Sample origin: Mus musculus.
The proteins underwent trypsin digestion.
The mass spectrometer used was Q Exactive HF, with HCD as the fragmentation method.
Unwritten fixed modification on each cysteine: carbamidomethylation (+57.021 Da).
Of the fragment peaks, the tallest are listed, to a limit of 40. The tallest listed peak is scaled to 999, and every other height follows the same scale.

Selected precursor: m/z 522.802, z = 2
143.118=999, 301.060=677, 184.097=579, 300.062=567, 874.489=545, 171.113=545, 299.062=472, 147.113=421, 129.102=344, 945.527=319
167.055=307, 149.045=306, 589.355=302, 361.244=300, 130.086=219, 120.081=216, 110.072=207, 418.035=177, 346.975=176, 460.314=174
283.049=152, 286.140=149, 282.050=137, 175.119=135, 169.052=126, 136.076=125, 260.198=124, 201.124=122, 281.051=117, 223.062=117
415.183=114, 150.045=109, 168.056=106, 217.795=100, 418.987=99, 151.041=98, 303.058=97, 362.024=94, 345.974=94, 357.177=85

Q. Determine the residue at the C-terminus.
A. K, lysine.

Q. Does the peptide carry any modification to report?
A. Yes, this peptide has succinylation on K4.

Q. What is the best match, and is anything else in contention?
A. VAGK(succ)EVTIK
Estimated confidence: very high, 99%

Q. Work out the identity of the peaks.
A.
147.113	y1
260.198	y2
361.244	y3
460.314	y4
589.355	y5
874.489	y7
945.527	y8
171.113	b2
129.102	y1-H2O
130.086	y1-NH3
143.118	a2
357.177	internal-AGK(succ)
415.183	internal-GK(succ)E

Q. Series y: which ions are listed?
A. y1, y2, y3, y4, y5, y7 and y8.

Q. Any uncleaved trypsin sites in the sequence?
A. None present.

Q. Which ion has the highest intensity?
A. m/z 143.118 is assigned as a2, that is, the first 2 residues (VA), charge 1+, minus CO.